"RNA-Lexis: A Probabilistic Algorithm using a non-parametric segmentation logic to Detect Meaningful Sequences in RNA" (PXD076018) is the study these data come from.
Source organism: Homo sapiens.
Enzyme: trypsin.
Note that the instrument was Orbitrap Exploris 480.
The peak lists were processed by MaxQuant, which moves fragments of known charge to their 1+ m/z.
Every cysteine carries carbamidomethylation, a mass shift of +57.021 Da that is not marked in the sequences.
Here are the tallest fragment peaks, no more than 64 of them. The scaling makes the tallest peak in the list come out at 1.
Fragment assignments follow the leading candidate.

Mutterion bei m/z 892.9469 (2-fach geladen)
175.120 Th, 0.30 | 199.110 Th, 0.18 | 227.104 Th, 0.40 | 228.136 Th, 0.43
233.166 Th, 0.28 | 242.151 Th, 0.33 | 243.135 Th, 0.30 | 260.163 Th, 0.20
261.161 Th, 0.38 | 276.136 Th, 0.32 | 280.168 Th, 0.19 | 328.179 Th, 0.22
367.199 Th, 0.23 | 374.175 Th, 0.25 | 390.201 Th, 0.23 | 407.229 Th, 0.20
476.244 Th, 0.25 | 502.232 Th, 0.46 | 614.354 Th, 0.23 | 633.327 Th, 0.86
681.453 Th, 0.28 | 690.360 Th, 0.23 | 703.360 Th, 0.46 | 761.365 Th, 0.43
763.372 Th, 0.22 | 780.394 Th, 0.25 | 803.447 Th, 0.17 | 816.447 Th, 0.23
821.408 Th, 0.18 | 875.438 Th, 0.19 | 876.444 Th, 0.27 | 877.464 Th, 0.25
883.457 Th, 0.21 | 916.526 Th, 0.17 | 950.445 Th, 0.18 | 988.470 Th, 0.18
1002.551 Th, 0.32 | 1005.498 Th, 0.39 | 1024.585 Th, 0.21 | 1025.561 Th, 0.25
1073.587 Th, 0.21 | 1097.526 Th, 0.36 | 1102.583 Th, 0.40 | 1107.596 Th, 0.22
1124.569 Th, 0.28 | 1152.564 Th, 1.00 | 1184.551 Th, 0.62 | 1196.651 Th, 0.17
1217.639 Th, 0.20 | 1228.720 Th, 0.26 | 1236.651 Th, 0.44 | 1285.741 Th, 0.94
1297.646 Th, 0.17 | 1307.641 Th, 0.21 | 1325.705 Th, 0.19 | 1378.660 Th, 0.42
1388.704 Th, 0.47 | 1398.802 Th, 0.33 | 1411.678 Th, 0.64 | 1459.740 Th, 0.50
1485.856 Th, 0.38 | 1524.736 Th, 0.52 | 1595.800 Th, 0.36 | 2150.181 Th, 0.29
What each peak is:
m/z 1152.564: b10
m/z 633.327: y5
m/z 502.232: int(PEFQ)
m/z 1378.660: b12
m/z 1005.498: b9
m/z 242.151: y2-H2O
m/z 243.135: y2-NH3
m/z 1124.569: a10
m/z 876.444: b8
m/z 780.394: y6
m/z 374.175: int(EFP)
m/z 390.201: y3-NH3
m/z 614.354: b6
m/z 763.372: b13(2+)
m/z 260.163: y2
m/z 407.229: y3
m/z 988.470: b9-NH3
What it could be:
1) LTGKDVN[Deamidated]FEFPEFQL: more likely than not, 80%
2) none of these: less likely, 20%